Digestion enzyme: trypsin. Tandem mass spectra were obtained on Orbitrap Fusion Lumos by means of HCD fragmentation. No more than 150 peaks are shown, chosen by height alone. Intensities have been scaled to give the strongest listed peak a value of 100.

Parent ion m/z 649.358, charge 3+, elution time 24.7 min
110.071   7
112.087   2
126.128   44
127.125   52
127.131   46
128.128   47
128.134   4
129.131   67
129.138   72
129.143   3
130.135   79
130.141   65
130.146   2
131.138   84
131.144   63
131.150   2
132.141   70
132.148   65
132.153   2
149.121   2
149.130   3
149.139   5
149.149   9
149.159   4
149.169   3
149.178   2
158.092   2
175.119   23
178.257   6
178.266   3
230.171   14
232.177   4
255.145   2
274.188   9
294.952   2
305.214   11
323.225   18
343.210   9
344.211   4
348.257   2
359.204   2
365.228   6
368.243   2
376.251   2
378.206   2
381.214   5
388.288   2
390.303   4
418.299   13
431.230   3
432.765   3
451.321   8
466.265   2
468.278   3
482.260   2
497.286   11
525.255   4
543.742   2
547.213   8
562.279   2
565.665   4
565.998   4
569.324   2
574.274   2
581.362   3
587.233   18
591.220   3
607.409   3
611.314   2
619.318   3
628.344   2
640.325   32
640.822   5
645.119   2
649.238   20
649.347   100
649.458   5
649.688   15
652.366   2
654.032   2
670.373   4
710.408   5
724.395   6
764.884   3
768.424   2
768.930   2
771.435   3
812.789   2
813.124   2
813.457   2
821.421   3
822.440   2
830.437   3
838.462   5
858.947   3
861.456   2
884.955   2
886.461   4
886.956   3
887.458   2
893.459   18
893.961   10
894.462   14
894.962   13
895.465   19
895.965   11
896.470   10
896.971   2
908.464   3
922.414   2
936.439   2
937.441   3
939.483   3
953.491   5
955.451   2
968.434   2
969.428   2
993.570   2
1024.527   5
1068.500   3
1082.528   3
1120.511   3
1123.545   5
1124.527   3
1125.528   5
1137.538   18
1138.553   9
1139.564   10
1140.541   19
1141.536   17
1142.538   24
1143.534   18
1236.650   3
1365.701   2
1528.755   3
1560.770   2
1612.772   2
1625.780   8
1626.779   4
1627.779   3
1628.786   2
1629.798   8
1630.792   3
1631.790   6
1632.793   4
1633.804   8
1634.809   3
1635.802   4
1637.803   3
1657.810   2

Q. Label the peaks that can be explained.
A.
175.119 y1 +R
368.243 y3^2+ +K[+304.2071]Q
432.765 y4^2+ +E
993.570 y5 +E
497.286 y5^2+
1236.650 y7 +QD
1365.701 y8 +E
1528.755 y9 +Y
764.884 y9^2+
418.299 b1 +[+304.2071]-I
581.362 b2 +Y
710.408 b3 +E
838.462 b4 +Q
953.491 b5 +D
1082.528 b6 +E
822.440 b8^2+ +EK[+304.2071]
158.092 y1-NH3
390.303 a1
112.087 Imm-R-NH3
305.214 intact tag
126.128 reporter
127.125 reporter
127.131 reporter
128.128 reporter
128.134 reporter
129.131 reporter
129.138 reporter
129.143 reporter
130.135 reporter
130.141 reporter
130.146 reporter
131.138 reporter
131.144 reporter
131.150 reporter
132.141 reporter
132.148 reporter
132.153 reporter

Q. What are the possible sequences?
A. [+304.2071]-IYEQDEEK[+304.2071]QR [99%]

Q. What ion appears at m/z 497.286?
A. m/z 497.286 is assigned as y5^2+, that is, the last 5 residues (EEKQR), charge 2+.

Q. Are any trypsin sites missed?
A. After K8; 1 in total.

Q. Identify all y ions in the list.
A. y1, y3, y4, y5, y7, y8 and y9.

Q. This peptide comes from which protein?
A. Glyoxalase domain-containing protein 4 (Glod4, Q9CPV4), residues 163 to 172.